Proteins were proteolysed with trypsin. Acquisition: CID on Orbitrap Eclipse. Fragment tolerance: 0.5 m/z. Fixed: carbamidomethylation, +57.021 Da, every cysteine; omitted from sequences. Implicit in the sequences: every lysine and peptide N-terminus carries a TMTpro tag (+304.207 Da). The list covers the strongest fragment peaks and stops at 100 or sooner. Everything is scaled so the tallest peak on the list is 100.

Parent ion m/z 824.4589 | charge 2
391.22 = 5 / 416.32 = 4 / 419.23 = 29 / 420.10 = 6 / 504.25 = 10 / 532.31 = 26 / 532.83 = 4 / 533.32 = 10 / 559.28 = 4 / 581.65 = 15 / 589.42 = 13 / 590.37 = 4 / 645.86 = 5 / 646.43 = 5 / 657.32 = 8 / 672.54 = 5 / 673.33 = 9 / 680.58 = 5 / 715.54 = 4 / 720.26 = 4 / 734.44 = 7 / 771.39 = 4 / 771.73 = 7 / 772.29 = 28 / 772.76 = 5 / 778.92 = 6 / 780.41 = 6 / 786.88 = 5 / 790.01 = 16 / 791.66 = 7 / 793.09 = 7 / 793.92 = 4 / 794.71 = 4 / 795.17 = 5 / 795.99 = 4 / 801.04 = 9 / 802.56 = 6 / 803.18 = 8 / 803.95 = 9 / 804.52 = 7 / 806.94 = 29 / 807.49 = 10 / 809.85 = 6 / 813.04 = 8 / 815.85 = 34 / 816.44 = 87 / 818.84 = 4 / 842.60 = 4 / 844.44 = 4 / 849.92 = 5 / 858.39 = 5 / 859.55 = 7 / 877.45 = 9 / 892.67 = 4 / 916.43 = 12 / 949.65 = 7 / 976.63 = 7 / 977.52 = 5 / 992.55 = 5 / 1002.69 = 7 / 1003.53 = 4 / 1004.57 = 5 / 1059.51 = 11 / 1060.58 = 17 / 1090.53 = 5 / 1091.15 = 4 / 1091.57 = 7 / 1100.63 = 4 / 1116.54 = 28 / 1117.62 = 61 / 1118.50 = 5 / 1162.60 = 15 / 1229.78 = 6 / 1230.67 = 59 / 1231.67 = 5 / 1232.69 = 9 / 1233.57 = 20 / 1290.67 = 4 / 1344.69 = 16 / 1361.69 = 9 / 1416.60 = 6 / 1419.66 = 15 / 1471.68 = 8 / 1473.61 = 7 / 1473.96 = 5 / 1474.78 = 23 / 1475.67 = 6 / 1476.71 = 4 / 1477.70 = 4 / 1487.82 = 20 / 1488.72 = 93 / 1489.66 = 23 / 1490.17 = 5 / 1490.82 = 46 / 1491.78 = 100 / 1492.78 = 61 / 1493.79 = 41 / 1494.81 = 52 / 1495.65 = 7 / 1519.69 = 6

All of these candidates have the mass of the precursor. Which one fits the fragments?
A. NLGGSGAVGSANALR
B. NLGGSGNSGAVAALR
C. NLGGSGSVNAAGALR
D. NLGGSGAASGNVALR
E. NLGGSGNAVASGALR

C
Number of matched b and y ions: 12 for A, 13 for B, 19 for C, 12 for D and 15 for E.

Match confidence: secure, 99%
Peak identities:
391.22: a1+
416.32: y4+
419.23: b1+
420.10: b1+ 13C
504.25: a2+
532.31: b2+
589.42: b3+
590.37: b3+ 13C
646.43: b4+
771.39: y8+
772.29: b6-H2O+
815.85: precursor-H2O++
816.44: precursor-NH3++
858.39: y9+
859.55: b7-H2O+
877.45: b7+
976.63: b8+
977.52: b8+ 13C
1059.51: y12+
1090.53: b9+
1116.54: y13+
1229.78: y14+
1232.69: b11+
1473.96: b14+